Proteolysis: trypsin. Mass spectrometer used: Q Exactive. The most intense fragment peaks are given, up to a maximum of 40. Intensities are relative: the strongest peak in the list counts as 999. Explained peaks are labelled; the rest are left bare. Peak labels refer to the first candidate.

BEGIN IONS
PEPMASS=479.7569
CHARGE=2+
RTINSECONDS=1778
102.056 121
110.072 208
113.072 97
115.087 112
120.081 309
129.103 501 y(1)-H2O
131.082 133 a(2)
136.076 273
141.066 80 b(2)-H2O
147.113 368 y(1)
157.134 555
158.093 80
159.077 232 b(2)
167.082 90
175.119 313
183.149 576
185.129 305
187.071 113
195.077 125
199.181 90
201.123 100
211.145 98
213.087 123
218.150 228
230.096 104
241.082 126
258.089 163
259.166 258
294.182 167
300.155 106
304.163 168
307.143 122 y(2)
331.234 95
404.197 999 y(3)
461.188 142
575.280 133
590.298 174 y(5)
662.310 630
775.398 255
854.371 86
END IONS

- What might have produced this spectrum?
  1. GTPISVPC[+57.0215]K - 99%

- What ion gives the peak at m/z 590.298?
  At m/z 590.298 the ion is y(5), which denotes the last 5 residues (SVPCK), charge 1+.